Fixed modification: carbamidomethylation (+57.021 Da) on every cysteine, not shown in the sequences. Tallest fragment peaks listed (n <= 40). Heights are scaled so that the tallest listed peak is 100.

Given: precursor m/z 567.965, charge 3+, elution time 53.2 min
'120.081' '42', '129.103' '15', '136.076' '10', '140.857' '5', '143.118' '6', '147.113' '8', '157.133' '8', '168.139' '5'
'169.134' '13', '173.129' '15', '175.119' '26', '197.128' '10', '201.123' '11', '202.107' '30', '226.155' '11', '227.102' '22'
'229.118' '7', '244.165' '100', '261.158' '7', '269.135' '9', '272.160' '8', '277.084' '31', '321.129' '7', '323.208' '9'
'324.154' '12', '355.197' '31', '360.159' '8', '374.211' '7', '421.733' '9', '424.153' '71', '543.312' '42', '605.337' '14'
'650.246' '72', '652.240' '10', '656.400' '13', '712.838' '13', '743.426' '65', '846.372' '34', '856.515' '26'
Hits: unassigned
Neutral mass: 1700.873 Da

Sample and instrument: The proteins were cleaved with trypsin. Instrument used: Q Exactive HF. Fragmentation used: HCD.